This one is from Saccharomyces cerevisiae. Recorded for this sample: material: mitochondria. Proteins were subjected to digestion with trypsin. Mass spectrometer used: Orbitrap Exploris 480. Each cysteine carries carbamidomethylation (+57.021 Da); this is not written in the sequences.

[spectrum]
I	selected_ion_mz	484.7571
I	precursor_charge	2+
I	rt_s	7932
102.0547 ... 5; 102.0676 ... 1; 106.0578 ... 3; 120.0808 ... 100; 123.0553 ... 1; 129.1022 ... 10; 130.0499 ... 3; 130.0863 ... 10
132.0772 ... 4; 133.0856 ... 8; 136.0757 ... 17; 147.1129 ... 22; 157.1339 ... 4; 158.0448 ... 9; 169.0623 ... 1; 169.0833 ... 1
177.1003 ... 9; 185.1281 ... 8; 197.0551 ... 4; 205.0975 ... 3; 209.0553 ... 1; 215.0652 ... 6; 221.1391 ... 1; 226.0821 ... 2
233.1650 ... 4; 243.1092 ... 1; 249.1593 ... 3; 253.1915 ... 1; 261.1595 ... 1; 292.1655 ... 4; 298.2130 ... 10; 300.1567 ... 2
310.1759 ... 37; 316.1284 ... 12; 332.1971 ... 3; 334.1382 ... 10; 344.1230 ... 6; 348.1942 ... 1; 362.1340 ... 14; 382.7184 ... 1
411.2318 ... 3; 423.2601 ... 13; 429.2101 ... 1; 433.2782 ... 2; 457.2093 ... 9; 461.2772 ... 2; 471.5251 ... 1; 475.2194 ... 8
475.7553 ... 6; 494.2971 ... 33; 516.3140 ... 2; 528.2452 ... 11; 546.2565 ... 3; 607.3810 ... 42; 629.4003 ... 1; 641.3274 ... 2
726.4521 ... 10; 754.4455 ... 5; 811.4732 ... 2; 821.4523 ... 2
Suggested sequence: [Formyl]-EGFLALYK
Certainty: 0.80
Measured neutral mass: 967.500 Da
Fragment assignments:
147.1129,y1
310.1759,y2
423.2601,y3
494.2971,y4
607.3810,y5
754.4455,y6
811.4732,y7
158.0448,b1
215.0652,b2
362.1340,b3
475.2194,b4
546.2565,b5
129.1022,y1-18
130.0863,y1-17
292.1655,y2-18
197.0551,b2-18
344.1230,b3-18
457.2093,b4-18
528.2452,b5-18
641.3274,b6-18
130.0499,a1
334.1382,a3
475.7553,prec-18^2
157.1339,internal LA-28
177.1003,internal GF-28
185.1281,internal LA
205.0975,internal GF
233.1650,internal FL-28
261.1595,internal FL
298.2130,internal LAL
332.1971,internal FLA
348.1942,internal ALY
461.2772,internal LALY
102.0547,imm E
120.0808,imm F
136.0757,imm Y